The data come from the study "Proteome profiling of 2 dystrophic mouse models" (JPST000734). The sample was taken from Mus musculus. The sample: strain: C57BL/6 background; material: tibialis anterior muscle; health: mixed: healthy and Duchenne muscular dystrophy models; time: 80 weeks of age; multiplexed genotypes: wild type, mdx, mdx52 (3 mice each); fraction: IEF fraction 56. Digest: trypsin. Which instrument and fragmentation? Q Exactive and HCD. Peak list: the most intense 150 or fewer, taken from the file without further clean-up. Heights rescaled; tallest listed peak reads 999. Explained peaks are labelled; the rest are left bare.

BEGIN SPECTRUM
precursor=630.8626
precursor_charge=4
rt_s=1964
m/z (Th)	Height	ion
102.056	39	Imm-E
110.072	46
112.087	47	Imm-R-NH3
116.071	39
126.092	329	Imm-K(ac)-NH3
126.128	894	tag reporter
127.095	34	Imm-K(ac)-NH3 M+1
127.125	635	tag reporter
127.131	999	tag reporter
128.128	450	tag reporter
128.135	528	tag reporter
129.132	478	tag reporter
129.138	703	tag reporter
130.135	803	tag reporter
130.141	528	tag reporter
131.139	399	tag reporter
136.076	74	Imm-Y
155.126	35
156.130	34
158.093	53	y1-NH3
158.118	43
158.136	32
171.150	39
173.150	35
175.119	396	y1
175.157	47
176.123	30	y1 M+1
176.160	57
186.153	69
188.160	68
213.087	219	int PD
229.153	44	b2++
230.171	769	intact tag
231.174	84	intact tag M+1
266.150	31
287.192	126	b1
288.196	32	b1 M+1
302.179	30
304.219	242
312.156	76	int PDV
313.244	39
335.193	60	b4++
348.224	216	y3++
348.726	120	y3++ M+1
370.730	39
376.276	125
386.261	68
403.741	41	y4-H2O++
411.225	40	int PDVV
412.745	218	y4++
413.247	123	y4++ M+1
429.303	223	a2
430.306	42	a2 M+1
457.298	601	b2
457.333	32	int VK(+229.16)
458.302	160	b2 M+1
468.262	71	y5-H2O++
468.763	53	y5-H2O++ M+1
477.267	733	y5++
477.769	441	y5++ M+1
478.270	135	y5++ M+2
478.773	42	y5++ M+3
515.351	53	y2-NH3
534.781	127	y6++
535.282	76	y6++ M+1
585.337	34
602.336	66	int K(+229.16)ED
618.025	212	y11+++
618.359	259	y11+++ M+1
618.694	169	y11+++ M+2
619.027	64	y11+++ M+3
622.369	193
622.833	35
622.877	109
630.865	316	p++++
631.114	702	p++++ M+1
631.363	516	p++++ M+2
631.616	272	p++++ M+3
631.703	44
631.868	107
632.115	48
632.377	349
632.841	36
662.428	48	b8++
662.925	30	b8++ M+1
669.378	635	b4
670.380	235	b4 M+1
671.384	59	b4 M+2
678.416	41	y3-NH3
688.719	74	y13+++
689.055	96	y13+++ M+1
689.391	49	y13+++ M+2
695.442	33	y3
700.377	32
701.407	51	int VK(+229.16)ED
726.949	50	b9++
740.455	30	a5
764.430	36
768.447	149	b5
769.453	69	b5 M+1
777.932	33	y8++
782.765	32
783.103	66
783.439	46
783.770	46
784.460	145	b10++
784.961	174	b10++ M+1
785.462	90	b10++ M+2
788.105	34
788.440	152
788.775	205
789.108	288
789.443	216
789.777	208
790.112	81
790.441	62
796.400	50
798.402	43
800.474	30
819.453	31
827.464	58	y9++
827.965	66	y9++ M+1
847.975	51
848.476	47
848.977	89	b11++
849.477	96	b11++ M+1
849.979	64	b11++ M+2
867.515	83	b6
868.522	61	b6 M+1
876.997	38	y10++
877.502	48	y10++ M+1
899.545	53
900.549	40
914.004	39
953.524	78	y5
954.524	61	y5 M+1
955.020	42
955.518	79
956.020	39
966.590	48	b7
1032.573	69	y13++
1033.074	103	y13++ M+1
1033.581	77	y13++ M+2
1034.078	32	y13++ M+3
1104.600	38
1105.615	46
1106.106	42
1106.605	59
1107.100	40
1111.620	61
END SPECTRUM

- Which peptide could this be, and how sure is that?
  * (+229.16)-GK(+42.01)PDVVVK(+229.16)EDEEYK(+229.16)R [90%]

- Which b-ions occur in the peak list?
  b1, b2, b4, b5, b6, b7, b8, b9, b10 and b11.

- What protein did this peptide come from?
  Acetyl-CoA acetyltransferase, mitochondrial (Acat1, Q8QZT1), residues 241 to 255.

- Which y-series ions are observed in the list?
  y1, y3, y4, y5, y6, y8, y9, y10, y11 and y13.